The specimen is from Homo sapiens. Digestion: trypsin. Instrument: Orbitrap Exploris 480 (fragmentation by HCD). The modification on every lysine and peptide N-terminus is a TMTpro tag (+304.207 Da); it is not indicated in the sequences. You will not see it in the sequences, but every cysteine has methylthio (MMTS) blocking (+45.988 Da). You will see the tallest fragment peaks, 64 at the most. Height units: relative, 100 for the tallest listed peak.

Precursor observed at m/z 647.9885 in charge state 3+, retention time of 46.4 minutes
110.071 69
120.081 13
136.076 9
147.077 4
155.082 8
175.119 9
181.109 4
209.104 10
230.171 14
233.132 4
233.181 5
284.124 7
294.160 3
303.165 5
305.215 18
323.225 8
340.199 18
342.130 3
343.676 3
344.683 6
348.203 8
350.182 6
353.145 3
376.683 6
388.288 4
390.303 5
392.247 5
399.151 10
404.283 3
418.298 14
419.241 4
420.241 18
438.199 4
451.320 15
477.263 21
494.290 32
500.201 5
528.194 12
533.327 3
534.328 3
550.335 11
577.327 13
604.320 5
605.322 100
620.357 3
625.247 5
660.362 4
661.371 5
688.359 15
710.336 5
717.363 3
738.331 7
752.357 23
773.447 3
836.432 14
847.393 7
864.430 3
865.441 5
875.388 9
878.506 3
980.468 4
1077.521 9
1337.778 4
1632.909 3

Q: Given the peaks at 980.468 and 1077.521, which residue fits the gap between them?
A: It works out to 97.053, which fits proline (P) (residue mass 97.053).

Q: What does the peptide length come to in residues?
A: Length: 15 residues.

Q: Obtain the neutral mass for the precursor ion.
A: The value is 1940.944 Da, the product of (m/z − 1.00728) and 3.

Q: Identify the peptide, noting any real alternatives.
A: DGQM(+15.99)LPGEDEPLHAL
Match confidence: very high, 99%

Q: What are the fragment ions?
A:
| m/z | ion |
|---|---|
| 110.071 | H immonium |
| 155.082 | internal-PG |
| 181.109 | internal-HA-CO |
| 209.104 | internal-HA |
| 284.124 | internal-PGE |
| 305.215 | cleaved tag |
| 340.199 | y3 |
| 342.130 | internal-DEP |
| 348.203 | internal-PLH |
| 392.247 | a1 |
| 399.151 | internal-PGED |
| 419.241 | internal-PLHA |
| 420.241 | b1 |
| 477.263 | b2 |
| 528.194 | internal-PGEDE |
| 550.335 | y5 |
| 577.327 | a3 |
| 605.322 | b3 |
| 625.247 | internal-PGEDEP |
| 661.371 | y6-H2O |
| 688.359 | b4-CH4SO |
| 752.357 | b4 |
| 865.441 | b5 |
| 980.468 | y9 |
| 1077.521 | y10 |

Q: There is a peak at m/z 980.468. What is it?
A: The ion y9 gives the peak at m/z 980.468; it corresponds to the last 9 residues (GEDEPLHAL), charge 1+.

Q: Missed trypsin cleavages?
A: No missed sites.

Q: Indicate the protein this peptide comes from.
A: Splicing factor 1 (SF1, Q15637), residues 192 to 206.